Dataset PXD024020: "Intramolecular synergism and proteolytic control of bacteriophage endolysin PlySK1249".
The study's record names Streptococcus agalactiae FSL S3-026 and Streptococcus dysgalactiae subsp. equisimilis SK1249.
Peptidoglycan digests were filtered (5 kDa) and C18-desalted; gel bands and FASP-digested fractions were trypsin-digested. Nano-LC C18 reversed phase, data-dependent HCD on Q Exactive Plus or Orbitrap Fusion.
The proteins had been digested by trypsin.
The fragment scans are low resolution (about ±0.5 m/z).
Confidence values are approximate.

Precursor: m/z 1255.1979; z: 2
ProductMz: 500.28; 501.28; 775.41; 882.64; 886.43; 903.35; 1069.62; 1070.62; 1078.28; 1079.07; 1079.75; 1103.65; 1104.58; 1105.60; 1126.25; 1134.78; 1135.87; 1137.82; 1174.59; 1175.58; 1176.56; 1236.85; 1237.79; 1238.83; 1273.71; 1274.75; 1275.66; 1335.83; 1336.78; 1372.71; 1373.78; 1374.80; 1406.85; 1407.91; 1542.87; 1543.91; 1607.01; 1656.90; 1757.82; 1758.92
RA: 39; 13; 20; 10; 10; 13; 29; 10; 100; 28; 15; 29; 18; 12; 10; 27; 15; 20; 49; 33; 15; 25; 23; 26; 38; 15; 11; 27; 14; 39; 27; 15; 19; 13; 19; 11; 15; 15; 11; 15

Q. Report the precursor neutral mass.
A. Subtract 1.00728 from the m/z and multiply the result by 2: 2508.381 Da.

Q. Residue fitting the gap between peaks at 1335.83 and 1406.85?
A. Gap 71.02: alanine (A), residue mass 71.04.

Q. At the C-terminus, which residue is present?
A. K (lysine).

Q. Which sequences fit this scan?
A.
  LKIPSNVTNGIVVASIQSGMPAQGK - 99%

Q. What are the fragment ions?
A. {"1078.28": "y22^2", "1174.59": "y12", "1372.71": "y14", "500.28": "y5", "1273.71": "y13", "1175.58": "y12 13C", "1103.65": "y11", "1134.78": "y23^2", "1335.83": "b13", "1373.78": "y14 13C", "1236.85": "b12", "1237.79": "b12 13C", "775.41": "y8", "1137.82": "b11", "1406.85": "b14", "1542.87": "y16", "1104.58": "y11 13C", "1274.75": "y13 13C", "1656.90": "y17", "1758.92": "y18 13C", "1607.01": "b16", "1336.78": "b13 13C", "903.35": "y9", "1407.91": "b14 13C", "501.28": "y5 13C", "1757.82": "y18", "1543.91": "y16 13C", "886.43": "y9-17"}

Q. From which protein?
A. Serine protease (QP229_06205, A0AAW3HT93, Streptococcus agalactiae), residues 320 to 344 (shared; other genes: 1).

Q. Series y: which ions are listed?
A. y5, y8, y9, y11, y12, y13, y14, y16, y17, y18, y22 and y23.

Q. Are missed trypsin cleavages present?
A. 1 left uncut: after K2.

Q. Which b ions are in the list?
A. b11, b12, b13, b14 and b16.